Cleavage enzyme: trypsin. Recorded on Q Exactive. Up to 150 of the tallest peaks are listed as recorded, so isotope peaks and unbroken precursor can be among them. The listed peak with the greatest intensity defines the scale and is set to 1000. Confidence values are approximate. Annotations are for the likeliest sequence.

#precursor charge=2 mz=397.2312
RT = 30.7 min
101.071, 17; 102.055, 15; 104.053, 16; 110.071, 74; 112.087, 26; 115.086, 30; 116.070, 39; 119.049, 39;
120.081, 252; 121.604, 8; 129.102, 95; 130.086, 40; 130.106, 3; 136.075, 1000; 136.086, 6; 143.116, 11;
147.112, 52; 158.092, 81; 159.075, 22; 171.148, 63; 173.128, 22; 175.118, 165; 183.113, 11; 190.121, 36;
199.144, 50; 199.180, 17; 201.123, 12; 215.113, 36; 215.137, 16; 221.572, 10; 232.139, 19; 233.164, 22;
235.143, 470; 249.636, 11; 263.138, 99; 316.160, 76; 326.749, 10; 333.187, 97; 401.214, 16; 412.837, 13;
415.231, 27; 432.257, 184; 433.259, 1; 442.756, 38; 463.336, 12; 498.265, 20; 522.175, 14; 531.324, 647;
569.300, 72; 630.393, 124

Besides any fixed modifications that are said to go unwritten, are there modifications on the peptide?
No reportable modification.

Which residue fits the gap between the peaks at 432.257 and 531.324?
Subtraction gives 99.067, which matches the residue mass of valine (V) (99.068).

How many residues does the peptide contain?
7 residues in total.

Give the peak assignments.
{"112.087": "imm. R-NH3", "136.075": "imm. Y", "158.092": "y1-NH3", "159.075": "int TG", "171.148": "int VV-CO", "173.128": "int VT-CO", "175.118": "y1", "183.113": "int VT-H2O", "199.144": "int VV", "201.123": "int VT", "215.113": "y2-NH3", "232.139": "y2", "235.143": "a2", "263.138": "b2", "316.160": "y3-NH3", "333.187": "y3", "415.231": "y4-NH3", "432.257": "y4", "433.259": "y4 isotope", "531.324": "y5", "630.393": "y6"}

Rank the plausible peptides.
YVVVTGR
Confidence: very high, 99%

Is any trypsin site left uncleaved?
There are none.

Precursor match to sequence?
By calculation the m/z is 397.2320, which means an error of -1.9 ppm.

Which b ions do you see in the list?
b2.